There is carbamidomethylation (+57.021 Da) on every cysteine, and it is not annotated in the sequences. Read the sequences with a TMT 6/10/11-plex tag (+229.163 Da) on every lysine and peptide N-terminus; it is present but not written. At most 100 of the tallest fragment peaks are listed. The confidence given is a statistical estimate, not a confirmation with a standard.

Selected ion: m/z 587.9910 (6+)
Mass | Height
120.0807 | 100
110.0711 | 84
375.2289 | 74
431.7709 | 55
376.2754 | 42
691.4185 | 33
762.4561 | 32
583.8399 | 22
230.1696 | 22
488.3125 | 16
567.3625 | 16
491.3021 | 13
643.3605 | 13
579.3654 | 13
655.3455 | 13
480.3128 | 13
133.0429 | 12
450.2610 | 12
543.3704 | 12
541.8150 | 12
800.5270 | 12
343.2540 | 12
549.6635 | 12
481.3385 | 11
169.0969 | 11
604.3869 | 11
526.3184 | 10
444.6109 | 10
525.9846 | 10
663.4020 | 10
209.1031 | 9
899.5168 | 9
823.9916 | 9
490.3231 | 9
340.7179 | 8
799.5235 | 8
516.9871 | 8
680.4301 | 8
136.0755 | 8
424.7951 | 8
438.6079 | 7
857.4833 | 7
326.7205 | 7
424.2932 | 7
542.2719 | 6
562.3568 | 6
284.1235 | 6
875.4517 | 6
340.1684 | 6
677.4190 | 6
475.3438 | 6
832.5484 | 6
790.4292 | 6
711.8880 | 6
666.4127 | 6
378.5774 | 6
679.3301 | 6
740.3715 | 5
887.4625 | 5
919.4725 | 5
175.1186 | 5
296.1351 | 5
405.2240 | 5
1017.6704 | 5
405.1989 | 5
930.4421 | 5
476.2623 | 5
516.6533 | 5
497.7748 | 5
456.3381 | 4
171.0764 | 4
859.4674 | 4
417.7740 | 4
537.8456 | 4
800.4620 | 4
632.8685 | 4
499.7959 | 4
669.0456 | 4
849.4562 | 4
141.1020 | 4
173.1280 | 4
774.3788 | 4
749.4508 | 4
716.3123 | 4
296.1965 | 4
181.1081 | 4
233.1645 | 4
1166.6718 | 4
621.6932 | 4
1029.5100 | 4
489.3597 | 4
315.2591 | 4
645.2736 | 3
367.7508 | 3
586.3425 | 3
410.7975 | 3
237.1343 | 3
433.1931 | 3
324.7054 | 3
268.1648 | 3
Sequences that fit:
  LHPAQKPTPFAFCFISLDHGHTWK: secure
Modified residues: only the fixed ones
Mass error: +0.6 ppm
Share of listed intensity explained: 40%
Bond coverage: 15 of 23
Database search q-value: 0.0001
Protein: Sialidase-2 (Neu2, Q9JMH3)
Protein positions: 184-207
Organism: Mus musculus
Residues whose order the peaks leave open: P3-A4, Q5-K6, P7-T8, P9-F10, F12-F14, S16-D18
Peak labels: [(376.2754, "y_1"), (562.3568, "y_2"), (663.4020, "y_3"), (800.4620, "y_4"), (857.4833, "y_5"), (497.7748, "y_6^2+"), (655.3455, "y_9^2+"), (711.8880, "y_10^2+"), (343.2540, "b_1"), (480.3128, "b_2"), (324.7054, "b_4^2+"), (567.3625, "b_6^2+"), (378.5774, "b_6^3+"), (666.4127, "b_8^2+"), (444.6109, "b_8^3+"), (525.9846, "b_10^3+"), (823.9916, "b_11^2+"), (549.6635, "b_11^3+"), (315.2591, "a_1"), (296.1351, "int(GHT)"), (433.1931, "int(HGHT)"), (110.0711, "immonium H"), (120.0807, "immonium F"), (133.0429, "immonium C(cam)"), (230.1696, "cleaved tag"), (526.3184, "b_10^3+ M+1")]

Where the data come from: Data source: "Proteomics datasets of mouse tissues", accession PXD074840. In terms of species, the sample is from Mus musculus. Conditions of this sample: strain: C57BL/6N; sex: male and female mixed in TMT set. Cleavage enzyme: trypsin. Instrument: Orbitrap Exploris 240, HCD.